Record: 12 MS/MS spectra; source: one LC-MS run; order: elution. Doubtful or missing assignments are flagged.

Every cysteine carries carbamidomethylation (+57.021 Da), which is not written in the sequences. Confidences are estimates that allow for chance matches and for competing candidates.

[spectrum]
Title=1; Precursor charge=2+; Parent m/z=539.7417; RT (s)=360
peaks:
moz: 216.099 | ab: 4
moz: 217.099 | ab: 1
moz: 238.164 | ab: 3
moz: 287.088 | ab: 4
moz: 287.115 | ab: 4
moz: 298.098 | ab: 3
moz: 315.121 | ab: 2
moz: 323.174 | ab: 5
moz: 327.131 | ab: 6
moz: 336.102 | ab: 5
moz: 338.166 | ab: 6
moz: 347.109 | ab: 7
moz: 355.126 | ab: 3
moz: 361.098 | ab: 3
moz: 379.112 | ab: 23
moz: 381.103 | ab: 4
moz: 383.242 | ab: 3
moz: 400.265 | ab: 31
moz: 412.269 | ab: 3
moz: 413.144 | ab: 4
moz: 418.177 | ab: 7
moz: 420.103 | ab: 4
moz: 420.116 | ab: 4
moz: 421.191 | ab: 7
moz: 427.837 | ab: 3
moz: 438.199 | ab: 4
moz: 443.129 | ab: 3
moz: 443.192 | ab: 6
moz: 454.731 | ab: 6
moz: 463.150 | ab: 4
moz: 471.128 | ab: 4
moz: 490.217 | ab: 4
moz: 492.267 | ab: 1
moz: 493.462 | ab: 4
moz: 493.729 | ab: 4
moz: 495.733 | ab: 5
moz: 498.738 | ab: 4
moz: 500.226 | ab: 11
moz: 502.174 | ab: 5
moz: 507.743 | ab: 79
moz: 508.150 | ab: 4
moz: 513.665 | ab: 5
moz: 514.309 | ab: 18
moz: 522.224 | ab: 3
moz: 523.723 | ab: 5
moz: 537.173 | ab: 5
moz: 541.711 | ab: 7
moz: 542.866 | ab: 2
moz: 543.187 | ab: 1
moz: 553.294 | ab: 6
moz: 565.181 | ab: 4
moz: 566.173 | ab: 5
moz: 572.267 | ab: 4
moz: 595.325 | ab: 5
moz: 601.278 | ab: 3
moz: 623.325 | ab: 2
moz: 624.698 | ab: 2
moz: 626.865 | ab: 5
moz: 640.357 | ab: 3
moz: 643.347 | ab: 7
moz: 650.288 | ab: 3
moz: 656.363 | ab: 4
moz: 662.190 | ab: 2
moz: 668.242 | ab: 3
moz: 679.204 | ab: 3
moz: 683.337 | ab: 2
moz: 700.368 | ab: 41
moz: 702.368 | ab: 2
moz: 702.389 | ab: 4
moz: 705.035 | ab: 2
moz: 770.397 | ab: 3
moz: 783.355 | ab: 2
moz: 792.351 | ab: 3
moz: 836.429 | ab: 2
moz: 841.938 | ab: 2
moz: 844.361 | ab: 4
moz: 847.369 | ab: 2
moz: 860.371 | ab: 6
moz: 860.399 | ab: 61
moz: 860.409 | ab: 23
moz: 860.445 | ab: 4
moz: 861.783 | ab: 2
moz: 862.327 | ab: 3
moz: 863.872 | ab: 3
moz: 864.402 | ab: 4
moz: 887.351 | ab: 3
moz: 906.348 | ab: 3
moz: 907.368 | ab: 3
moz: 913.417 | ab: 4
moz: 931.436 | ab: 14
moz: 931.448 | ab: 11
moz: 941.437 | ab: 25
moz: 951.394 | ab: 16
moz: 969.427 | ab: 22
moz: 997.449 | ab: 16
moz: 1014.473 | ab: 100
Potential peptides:
  M[Oxidation]ACGENPKR [0.99]
Fragment annotation: 361.098 b3-H2O, 379.112 b3, 383.242 y3-NH3, 400.265 y3, 507.743 precursor-CH4SO(2+), 514.309 y4, 565.181 b5, 643.347 y5, 662.190 b6-NH3, 679.204 b6, 683.337 y6-NH3, 700.368 y6, 860.409 y7, 887.351 b8-NH3, 913.417 y8-H2O, 931.436 y8

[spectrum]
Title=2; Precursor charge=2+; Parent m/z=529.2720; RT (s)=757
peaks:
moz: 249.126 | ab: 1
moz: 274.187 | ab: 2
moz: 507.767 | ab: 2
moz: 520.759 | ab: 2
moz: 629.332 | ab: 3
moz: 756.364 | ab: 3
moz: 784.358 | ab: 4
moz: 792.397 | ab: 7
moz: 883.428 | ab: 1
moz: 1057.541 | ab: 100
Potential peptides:
  TFYRSEVR [0.90]
Fragment annotation: 249.126 b2, 274.187 y2, 520.759 precursor-NH3(2+), 629.332 y5-NH3, 756.364 a6, 784.358 b6, 792.397 y6-NH3, 883.428 b7, 1057.541 precursor

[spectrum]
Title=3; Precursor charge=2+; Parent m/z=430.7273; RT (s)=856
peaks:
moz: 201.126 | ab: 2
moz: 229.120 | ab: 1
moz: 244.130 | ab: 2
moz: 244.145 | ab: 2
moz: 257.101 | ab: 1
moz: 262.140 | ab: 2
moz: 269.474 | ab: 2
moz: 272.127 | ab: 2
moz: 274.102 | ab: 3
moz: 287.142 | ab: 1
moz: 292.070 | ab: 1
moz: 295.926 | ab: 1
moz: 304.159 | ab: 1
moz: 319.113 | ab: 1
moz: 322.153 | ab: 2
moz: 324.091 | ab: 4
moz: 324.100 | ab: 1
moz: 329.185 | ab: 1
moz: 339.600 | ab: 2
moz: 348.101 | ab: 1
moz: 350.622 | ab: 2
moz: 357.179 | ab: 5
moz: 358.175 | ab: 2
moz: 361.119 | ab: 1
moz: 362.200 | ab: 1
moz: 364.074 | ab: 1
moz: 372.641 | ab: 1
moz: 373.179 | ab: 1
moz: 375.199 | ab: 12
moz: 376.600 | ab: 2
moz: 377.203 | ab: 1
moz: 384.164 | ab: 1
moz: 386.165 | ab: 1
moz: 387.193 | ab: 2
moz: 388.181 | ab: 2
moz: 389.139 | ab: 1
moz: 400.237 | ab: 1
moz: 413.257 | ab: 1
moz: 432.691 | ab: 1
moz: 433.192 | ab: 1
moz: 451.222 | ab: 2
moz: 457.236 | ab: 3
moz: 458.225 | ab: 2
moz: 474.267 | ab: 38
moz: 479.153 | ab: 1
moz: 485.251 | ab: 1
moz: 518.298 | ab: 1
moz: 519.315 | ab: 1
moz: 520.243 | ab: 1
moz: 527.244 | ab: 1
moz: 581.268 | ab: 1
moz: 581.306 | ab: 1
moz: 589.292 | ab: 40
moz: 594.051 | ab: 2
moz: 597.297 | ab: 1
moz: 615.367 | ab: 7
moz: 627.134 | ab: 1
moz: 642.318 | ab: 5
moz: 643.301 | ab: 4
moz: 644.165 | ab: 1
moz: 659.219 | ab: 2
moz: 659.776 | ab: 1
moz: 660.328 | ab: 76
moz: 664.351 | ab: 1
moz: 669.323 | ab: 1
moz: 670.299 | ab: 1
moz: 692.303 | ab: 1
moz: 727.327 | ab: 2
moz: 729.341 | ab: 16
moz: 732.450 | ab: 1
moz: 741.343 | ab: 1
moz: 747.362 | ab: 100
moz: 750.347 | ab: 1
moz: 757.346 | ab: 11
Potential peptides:
  LSADVAER [0.99]
Fragment annotation: 201.126 b2, 229.120 y4-NH3(2+), 274.102 internal SAD, 304.159 y2, 322.153 y6-NH3(2+), 357.179 internal ADVA, 358.175 y3-NH3, 375.199 y3, 387.193 b4, 457.236 y4-NH3, 474.267 y4, 589.292 y5, 642.318 y6-H2O, 643.301 y6-NH3, 660.328 y6, 729.341 y7-H2O, 747.362 y7

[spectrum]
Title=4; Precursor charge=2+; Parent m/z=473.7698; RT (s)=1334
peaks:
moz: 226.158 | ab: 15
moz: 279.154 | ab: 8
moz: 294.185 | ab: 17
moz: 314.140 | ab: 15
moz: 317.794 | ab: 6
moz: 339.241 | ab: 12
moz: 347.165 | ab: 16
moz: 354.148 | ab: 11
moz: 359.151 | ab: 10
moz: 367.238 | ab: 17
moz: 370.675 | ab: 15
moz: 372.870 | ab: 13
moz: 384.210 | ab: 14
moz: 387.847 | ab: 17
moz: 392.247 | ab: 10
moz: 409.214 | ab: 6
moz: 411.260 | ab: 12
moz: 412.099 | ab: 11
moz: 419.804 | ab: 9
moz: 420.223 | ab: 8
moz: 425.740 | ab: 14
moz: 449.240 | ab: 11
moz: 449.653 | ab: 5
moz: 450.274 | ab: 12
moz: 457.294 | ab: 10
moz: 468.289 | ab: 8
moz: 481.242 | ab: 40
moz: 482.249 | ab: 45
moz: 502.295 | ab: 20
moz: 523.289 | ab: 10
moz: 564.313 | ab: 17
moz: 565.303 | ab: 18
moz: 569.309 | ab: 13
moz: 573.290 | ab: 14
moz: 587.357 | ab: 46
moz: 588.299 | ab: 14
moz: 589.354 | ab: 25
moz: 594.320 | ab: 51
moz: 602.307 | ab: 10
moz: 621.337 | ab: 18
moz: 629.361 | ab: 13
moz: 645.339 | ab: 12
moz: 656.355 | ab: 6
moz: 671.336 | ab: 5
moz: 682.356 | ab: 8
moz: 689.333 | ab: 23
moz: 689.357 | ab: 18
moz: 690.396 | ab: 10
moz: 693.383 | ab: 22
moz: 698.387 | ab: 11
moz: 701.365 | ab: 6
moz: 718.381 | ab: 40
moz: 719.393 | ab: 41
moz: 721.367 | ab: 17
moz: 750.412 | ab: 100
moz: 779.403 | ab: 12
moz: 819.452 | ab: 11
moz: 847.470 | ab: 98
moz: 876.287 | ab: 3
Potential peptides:
  VPGVLYGGGK [0.99]
Fragment annotation: 226.158 a3, 481.242 y5, 594.320 y6, 629.361 b6, 693.383 y7, 750.412 y8, 847.470 y9

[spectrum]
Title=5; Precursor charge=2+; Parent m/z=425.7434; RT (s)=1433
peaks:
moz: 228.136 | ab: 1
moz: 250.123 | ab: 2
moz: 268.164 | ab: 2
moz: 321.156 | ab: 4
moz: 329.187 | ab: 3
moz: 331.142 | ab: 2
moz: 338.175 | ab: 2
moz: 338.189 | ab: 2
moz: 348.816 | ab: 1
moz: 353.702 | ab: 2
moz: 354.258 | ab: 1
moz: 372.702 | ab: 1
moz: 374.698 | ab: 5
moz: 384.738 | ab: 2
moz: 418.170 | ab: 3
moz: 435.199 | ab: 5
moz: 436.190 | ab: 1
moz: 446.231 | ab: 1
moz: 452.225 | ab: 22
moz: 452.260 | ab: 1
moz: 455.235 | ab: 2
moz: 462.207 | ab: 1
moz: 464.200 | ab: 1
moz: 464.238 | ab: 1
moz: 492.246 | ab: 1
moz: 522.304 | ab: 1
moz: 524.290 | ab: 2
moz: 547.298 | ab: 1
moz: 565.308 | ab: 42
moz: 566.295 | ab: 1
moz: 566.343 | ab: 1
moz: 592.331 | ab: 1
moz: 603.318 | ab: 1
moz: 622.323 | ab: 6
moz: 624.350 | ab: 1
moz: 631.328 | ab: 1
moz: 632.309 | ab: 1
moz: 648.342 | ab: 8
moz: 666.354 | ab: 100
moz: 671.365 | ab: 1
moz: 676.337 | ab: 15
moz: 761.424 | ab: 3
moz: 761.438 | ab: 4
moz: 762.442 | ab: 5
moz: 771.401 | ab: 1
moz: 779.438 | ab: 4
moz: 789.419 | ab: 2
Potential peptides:
  ALTLNYR [0.99]
Fragment annotation: 228.136 internal LN, 268.164 b3-H2O, 321.156 y2-NH3, 435.199 y3-NH3, 452.225 y3, 492.246 internal TLNY, 547.298 y4-H2O, 565.308 y4, 648.342 y5-H2O, 666.354 y5, 761.424 y6-H2O, 779.438 y6

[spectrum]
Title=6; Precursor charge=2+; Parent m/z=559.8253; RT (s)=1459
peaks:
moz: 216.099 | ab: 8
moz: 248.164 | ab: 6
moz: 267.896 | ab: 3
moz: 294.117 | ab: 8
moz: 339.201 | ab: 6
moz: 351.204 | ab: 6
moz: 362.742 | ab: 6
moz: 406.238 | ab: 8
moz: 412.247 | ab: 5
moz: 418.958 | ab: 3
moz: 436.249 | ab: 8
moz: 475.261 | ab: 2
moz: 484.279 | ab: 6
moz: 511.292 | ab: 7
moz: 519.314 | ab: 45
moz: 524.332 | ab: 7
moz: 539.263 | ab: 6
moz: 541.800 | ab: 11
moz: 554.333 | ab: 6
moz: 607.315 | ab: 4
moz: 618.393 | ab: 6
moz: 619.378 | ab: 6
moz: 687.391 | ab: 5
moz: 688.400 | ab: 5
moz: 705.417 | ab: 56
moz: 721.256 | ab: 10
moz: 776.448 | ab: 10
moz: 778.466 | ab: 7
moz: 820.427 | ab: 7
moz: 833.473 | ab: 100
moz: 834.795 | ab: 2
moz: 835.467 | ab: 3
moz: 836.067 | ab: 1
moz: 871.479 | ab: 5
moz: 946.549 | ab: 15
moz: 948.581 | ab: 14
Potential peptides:
  ATIGASVIGTTK [0.99]
Fragment annotation: 216.099 internal GAS, 248.164 y2, 406.238 y4, 519.314 y5, 618.393 y6, 687.391 y7-H2O, 688.400 y7-NH3, 705.417 y7, 776.448 y8, 833.473 y9, 871.479 b10, 946.549 y10

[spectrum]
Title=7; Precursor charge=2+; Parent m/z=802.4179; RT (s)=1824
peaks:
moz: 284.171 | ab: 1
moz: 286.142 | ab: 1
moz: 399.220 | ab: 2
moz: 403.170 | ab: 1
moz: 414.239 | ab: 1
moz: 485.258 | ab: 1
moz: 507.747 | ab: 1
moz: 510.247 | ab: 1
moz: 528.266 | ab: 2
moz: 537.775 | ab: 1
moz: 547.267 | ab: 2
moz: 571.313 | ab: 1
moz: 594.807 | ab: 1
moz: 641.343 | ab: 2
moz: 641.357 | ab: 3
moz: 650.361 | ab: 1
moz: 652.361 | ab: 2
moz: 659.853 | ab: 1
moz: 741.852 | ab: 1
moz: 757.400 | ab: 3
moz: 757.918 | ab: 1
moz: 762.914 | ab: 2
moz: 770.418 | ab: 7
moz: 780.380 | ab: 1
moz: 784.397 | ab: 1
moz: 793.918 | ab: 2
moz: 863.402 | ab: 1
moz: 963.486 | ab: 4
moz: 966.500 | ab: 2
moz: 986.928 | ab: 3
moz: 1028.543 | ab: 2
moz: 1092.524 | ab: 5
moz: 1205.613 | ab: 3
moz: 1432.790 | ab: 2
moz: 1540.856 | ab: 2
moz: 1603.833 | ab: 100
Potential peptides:
  GDLLIEPTDKLSM[Oxidation]R [0.90]
Fragment annotation: 286.142 b3, 399.220 b4, 594.807 y10-NH3(2+), 641.357 b6, 650.361 y5, 659.853 y11(2+), 770.418 precursor-CH4SO(2+), 793.918 precursor-NH3(2+), 963.486 y8, 1092.524 y9, 1205.613 y10, 1603.833 precursor

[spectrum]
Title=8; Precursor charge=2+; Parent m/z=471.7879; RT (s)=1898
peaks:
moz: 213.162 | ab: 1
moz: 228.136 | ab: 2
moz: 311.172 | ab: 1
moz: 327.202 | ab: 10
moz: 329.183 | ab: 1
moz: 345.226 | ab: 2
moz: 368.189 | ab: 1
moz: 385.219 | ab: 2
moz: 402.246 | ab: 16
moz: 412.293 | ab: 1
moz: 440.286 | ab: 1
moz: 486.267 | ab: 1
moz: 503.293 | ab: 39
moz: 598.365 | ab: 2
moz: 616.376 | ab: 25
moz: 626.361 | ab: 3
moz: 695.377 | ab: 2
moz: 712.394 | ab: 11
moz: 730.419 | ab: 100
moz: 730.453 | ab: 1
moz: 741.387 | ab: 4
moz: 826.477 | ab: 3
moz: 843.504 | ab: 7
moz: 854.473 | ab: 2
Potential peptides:
  VINLTGLGR [0.99]
Fragment annotation: 213.162 b2, 228.136 internal IN, 311.172 internal NLT-H2O, 327.202 b3, 329.183 internal NLT, 345.226 y3, 385.219 y4-NH3, 402.246 y4, 412.293 a4, 440.286 b4, 486.267 y5-NH3, 503.293 y5, 616.376 y6, 730.419 y7, 826.477 y8-NH3, 843.504 y8

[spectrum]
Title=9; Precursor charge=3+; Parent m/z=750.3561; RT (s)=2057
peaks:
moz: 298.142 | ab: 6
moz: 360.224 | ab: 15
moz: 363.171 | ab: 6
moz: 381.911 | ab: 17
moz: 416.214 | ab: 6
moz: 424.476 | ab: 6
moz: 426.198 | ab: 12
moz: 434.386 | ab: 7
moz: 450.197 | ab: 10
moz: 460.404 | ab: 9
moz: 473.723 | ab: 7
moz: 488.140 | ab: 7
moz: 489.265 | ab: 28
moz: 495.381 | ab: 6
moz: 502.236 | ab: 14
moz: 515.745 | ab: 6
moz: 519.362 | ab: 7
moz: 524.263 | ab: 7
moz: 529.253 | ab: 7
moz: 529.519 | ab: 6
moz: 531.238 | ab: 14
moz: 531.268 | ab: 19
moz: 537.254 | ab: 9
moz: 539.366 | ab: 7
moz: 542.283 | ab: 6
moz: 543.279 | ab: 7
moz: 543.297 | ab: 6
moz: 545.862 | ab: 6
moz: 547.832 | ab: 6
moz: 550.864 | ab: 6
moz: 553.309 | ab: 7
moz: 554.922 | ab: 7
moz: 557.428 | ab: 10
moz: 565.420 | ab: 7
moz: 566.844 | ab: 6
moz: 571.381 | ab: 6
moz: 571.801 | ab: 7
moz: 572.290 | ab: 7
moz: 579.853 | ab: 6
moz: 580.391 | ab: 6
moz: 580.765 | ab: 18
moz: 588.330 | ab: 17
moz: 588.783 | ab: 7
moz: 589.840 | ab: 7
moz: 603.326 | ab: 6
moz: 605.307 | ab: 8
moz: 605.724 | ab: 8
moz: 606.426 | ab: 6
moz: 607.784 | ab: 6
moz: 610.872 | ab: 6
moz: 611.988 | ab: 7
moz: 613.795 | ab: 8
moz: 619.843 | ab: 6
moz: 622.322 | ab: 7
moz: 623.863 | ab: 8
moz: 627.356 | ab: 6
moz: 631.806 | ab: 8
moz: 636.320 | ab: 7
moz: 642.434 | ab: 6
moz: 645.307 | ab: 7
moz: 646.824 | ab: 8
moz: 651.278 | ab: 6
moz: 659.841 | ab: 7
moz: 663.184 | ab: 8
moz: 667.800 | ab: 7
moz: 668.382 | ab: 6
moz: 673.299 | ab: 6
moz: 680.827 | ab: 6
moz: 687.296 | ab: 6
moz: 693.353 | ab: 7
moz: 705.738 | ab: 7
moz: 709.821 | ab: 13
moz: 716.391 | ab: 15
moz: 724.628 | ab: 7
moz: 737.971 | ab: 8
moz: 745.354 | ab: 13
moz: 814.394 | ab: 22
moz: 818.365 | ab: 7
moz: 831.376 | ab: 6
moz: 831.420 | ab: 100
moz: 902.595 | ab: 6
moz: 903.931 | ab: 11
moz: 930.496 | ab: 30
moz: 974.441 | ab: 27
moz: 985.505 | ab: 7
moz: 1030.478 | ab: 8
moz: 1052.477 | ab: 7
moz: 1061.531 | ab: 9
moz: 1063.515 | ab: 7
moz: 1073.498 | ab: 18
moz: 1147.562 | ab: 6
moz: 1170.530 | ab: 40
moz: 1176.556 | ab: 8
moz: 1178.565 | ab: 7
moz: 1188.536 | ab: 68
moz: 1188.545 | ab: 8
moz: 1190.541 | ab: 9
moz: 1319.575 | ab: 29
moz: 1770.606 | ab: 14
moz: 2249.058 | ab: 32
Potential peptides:
  ADGTVSKEDAVDMVDQVEGGVK [0.90]
Fragment annotation: 360.224 y4, 416.214 y8(2+), 426.198 b5-H2O, 489.265 y5, 531.238 b6, 531.268 y10(2+), 537.254 b11(2+), 588.330 y6, 588.783 y11(2+), 651.278 b13-H2O(2+), 709.821 b14(2+), 716.391 y7, 814.394 y8-NH3, 831.376 b16(2+), 831.420 y8, 930.496 y9, 974.441 b10, 1061.531 y10, 1073.498 b11, 1170.530 b12-H2O, 1176.556 y11, 1188.536 b12, 1319.575 b13, 2249.058 precursor

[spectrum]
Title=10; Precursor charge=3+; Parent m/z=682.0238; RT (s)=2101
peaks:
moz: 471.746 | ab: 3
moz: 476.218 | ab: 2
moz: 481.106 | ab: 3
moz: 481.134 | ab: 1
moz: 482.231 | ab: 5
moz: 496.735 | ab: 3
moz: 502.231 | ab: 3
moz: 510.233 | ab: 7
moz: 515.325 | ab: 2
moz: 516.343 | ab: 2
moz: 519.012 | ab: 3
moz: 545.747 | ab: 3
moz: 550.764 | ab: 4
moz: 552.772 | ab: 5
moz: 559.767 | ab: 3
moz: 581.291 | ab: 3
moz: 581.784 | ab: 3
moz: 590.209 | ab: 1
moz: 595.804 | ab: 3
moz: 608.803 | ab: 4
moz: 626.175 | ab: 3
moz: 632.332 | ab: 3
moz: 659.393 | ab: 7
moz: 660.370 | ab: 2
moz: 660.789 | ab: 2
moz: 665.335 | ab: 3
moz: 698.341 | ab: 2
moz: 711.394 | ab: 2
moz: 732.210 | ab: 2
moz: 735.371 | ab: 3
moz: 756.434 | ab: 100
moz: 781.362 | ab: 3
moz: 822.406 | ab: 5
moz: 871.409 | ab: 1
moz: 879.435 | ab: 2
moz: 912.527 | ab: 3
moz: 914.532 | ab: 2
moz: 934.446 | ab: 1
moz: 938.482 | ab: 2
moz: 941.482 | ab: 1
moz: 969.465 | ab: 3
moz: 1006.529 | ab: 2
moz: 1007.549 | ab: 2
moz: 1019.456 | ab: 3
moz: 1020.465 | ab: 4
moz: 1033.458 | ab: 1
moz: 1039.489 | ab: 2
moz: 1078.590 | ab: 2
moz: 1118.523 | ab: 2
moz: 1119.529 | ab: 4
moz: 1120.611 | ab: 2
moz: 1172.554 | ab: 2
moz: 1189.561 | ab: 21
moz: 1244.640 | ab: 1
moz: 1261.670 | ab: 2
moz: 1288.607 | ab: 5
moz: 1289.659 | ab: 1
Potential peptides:
  VAPGTHTASFYGVPGSLNIR [0.90]
Fragment annotation: 515.325 y4, 659.393 y6, 735.371 b8, 756.434 y7, 822.406 b9, 912.527 y9, 941.482 a10, 969.465 b10, 1189.561 b12, 1288.607 b13

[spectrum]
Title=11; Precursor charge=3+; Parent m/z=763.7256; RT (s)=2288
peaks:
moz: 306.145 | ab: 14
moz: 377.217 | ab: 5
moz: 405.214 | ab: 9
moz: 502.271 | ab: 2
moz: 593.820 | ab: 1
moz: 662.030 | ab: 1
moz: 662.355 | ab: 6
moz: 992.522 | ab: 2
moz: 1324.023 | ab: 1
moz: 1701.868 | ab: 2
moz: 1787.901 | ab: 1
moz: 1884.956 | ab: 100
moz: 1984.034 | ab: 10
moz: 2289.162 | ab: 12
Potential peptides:
  TGFVPSGSGAIEPGRVDPFVSGR [0.60]
Fragment annotation: 306.145 b3, 377.217 a4, 405.214 b4, 502.271 b5, 593.820 y11(2+), 662.355 y6, 992.522 y20(2+), 1787.901 y18, 1884.956 y19, 1984.034 y20, 2289.162 precursor

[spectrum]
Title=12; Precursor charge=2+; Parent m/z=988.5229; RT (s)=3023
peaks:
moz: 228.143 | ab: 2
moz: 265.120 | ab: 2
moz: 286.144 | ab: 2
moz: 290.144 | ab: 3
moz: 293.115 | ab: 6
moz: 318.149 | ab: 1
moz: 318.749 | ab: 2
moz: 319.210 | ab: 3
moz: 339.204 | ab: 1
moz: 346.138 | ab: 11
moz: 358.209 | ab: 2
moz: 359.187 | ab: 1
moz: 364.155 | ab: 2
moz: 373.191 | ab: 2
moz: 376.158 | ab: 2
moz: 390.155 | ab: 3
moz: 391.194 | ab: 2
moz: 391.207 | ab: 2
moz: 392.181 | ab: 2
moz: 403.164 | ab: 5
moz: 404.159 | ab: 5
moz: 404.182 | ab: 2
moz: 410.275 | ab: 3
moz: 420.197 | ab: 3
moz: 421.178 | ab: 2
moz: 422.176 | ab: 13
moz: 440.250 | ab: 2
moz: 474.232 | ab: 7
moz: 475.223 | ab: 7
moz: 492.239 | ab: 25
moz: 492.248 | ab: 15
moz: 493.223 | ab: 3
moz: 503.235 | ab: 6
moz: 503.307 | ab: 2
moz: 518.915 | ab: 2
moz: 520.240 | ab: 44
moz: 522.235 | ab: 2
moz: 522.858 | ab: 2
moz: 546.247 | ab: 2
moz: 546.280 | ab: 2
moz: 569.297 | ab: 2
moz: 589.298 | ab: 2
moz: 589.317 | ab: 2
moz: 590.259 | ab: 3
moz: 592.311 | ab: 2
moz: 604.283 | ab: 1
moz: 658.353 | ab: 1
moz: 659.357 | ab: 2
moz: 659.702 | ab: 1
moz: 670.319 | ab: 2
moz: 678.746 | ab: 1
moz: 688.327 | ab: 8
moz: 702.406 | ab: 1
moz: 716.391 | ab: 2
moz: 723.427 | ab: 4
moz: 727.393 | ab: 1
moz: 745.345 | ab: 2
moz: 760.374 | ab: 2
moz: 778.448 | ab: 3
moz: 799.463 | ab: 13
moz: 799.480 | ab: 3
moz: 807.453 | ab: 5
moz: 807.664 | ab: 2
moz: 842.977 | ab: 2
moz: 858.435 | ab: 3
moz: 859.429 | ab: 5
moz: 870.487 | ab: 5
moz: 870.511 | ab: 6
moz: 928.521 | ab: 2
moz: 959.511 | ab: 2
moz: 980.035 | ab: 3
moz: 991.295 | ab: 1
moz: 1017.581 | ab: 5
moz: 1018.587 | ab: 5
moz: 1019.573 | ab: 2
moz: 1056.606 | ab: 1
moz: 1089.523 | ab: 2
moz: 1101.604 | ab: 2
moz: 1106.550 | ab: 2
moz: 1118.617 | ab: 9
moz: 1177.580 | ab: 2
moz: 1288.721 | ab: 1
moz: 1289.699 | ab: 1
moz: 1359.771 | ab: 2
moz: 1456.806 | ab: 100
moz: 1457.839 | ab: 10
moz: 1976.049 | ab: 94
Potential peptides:
  EYAGVPAGLTFAPSLVIDR [0.99]
Fragment annotation: 265.120 a2, 290.144 y2, 293.115 b2, 339.204 internal PAGL, 346.138 b3-H2O, 364.155 b3, 391.194 internal YAGV, 403.164 b4-H2O, 421.178 b4, 440.250 internal PAGLT, 520.240 b5, 670.319 b7-H2O, 688.327 b7, 702.406 y6, 745.345 b8, 778.448 y15(2+), 799.463 y7, 858.435 b9, 870.511 y8, 1017.581 y9, 1018.587 y9 13C, 1101.604 y10-NH3, 1106.550 b11, 1118.617 y10, 1177.580 b12, 1288.721 y12, 1359.771 y13, 1456.806 y14, 1976.049 precursor

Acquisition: Sample: Caulobacter vibrioides NA1000. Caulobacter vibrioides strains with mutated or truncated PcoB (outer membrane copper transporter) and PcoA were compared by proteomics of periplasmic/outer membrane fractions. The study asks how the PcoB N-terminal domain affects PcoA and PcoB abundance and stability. Conditions of this sample: strain: NA1000; medium: PYE. The proteins underwent trypsin digestion. Measurements were performed with timsTOF Pro as the instrument.